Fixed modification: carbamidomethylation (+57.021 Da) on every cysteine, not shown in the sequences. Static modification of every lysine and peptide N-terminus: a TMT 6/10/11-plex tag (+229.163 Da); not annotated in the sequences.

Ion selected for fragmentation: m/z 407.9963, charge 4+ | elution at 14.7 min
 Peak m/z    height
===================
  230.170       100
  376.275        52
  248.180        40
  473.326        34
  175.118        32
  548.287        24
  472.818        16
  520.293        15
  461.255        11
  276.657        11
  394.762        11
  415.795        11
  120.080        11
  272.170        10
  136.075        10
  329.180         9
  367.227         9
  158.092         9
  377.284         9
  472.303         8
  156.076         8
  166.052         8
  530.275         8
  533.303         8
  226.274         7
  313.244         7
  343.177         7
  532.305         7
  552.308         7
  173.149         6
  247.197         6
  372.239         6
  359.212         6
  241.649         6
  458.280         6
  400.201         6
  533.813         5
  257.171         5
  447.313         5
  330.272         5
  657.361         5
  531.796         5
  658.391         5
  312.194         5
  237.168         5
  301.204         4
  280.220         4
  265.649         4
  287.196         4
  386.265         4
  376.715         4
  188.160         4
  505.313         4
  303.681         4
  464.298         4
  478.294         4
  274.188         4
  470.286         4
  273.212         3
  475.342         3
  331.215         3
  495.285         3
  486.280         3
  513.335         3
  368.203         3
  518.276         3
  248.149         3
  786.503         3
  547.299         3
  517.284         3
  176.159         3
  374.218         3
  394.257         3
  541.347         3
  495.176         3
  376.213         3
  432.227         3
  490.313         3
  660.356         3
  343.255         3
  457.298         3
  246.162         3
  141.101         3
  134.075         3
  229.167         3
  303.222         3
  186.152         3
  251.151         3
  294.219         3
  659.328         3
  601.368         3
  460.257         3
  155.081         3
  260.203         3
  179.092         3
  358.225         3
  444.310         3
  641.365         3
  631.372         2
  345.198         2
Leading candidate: GSSSHNKPK
Posterior probability: 99%
Not ruled out: none found
PTMs: only the fixed ones
Calculated mass: 1627.9614 Da
Error: -3.3 ppm
Share of listed intensity explained: 40%
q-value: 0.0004
Measured neutral mass: 1627.956 Da
Order not shown by the fragments: none
Peak assignments: [(230.170, "intact tag"), (376.275, "y1"), (473.326, "y2"), (548.287, "b4"), (472.818, "y4²⁺"), (520.293, "a4"), (461.255, "b3"), (415.795, "y3²⁺"), (530.275, "b4-H2O"), (343.177, "b5²⁺"), (400.201, "b6²⁺"), (237.168, "y2²⁺"), (287.196, "b1"), (464.298, "y4-NH3²⁺"), (374.218, "b2"), (541.347, "y5²⁺")]

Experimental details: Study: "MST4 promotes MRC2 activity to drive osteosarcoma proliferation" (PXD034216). The sample material stems from Homo sapiens. Experimental condition: strain: SaOS-2; material: osteosarcoma cells; tmt mix: MST4 overexpression and empty vector control, three replicates each. The digest was prepared with trypsin. The peptide ions were fragmented by HCD; the mass spectrometer was Orbitrap Fusion.